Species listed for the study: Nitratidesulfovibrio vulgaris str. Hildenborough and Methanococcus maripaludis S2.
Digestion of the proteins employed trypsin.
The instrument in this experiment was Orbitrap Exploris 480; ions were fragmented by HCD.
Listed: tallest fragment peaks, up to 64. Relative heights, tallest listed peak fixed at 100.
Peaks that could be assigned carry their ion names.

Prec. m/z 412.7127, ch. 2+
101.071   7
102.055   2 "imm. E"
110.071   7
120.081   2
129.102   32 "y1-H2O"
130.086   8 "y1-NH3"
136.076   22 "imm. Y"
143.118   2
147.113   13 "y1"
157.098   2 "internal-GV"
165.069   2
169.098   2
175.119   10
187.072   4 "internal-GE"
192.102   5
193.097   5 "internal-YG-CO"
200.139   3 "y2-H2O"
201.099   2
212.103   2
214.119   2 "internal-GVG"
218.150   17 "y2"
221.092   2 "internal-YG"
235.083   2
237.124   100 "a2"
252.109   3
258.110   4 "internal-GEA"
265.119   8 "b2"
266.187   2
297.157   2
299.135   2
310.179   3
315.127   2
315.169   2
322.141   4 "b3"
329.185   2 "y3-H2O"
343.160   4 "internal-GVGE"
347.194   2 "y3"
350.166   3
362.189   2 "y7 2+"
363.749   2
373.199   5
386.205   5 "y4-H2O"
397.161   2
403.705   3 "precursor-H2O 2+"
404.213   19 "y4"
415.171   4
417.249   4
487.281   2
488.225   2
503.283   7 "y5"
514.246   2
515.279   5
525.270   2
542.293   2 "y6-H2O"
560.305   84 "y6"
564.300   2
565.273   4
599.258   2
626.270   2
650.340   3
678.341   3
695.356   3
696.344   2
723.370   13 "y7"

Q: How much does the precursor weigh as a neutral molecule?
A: 823.411 Da [(m/z − 1.00728) × 2].

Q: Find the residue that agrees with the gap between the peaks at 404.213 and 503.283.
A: The match is valine (V): gap 99.070, residue mass 99.068.

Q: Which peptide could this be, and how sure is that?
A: TYGVGEAK
Assignment confidence: almost certain